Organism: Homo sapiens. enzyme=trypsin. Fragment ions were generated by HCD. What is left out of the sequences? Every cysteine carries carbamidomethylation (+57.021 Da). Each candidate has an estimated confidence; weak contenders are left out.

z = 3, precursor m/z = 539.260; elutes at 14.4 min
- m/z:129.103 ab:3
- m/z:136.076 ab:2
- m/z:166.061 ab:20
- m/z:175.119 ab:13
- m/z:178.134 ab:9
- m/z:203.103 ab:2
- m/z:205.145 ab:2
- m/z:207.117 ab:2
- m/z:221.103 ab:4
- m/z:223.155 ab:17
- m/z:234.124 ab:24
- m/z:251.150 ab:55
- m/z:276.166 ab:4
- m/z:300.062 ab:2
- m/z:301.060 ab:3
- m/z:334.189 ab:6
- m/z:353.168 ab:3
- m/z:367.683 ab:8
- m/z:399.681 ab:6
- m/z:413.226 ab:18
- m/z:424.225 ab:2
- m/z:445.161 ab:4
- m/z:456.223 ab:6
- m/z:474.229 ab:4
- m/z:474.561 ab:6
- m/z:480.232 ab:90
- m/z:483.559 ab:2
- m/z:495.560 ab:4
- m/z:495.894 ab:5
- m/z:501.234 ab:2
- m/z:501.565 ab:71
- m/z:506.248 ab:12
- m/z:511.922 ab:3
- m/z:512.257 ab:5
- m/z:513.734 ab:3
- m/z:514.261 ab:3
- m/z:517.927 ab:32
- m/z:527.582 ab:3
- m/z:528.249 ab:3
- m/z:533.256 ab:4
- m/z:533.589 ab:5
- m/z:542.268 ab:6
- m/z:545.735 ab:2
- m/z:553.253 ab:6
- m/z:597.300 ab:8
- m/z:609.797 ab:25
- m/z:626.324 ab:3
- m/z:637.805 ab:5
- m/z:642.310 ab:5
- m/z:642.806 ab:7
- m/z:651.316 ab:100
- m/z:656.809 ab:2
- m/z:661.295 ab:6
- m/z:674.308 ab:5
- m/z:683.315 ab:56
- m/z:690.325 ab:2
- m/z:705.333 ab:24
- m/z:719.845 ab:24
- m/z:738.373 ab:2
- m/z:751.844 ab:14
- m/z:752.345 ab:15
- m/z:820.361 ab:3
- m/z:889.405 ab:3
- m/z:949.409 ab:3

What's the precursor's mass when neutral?
Computed: 1614.758 Da. Method: (m/z − 1.00728) × 3.

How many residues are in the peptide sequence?
12 residues.

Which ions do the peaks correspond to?
175.119,y1
276.166,y2
413.226,y3
207.117,y3++
542.268,y4
705.333,y5
353.168,y5++
820.361,y6
949.409,y7
553.253,y8++
609.797,y9++
683.315,y10++
751.844,y11++
501.565,y11+++
251.150,b2
334.189,b5++
456.223,b7++
651.316,y10-CH4SO++
674.308,y10-H2O++
719.845,y11-CH4SO++
223.155,a2
517.927,parent-CH4SO+++
533.256,parent-H2O+++
533.589,parent-NH3+++
514.261,int(LRED)
136.076,Y immonium
752.345,y11++ isotope

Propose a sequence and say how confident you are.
{"LHM(ox)LREDYEHTR": "99%"}